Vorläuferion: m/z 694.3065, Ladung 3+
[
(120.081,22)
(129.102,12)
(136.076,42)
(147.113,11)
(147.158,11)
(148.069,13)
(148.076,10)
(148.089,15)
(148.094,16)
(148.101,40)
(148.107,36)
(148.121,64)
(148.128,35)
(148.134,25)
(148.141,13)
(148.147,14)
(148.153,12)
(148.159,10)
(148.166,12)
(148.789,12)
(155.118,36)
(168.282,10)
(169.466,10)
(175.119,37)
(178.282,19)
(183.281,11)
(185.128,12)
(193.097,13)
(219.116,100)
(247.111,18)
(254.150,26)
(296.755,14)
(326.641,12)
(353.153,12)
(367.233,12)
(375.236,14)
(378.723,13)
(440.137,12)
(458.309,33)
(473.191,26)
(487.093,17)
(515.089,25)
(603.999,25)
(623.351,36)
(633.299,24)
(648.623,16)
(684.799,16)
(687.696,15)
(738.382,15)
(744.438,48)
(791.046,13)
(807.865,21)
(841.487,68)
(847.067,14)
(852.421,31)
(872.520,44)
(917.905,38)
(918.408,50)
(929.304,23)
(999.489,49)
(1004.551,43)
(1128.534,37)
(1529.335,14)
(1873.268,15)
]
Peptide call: M[+15.9949]VGYSFDHEFNDTFTVR
ID confidence: 99%
Could also be: none
PTMs: oxidation on M1 | Calculated mass: 2079.8996 Da | Precursor error: -0.9 ppm | Matched intensity: 34% | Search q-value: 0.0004 | Species: Escherichia coli | Neutral mass: 2079.898 Da | Order taken from the database: M1-V2, G3-Y4, S5-D7, T13-F14, T15-V16
Peaks accounted for: 120.081 imm. F, 136.076 imm. Y, 175.119 y1, 219.116 a2, 247.111 b2, 375.236 y3, 623.351 y5, 633.299 y10^2, 738.382 y6, 807.865 y13^2, 852.421 y7, 917.905 y15^2, 918.408 y15^2 iso1, 999.489 y8, 1128.534 y9

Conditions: This sample is of Escherichia coli origin. Digestion was done with trypsin. For these measurements the instrument was Orbitrap Fusion Lumos.